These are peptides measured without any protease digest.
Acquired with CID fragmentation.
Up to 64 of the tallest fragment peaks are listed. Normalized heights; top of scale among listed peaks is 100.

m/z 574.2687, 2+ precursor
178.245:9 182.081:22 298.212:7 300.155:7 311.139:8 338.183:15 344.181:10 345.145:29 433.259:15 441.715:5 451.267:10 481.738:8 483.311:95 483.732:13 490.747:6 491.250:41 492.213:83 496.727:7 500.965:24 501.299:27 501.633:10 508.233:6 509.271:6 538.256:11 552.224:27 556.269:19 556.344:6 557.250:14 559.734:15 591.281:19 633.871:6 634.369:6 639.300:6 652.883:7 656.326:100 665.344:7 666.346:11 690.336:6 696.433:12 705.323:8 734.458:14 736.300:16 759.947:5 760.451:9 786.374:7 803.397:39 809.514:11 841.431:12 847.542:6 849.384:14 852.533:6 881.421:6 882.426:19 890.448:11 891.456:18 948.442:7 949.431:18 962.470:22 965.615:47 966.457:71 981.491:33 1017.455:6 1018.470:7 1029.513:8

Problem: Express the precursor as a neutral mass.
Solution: Multiplying (m/z − 1.00728) by 2 gives a neutral mass of 1146.523 Da.

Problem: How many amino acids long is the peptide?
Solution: 9 amino acid residues.

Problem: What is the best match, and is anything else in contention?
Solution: EEALNVFYY
Confidence in the match: 0.99

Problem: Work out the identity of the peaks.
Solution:
182.081 y1
345.145 y2
492.213 y3
591.281 y4
705.323 y5
656.326 b6
803.397 b7
966.457 b8
639.300 b6-NH3
786.374 b7-NH3
948.442 b8-H2O
949.431 b8-NH3
Another precursor seems to contribute: AEVLGLILRY (2+), giving b3 300.155, y2 338.183, y3 451.267, b7 696.433, y6 734.458, b8 809.514, y7 847.542, b9 965.615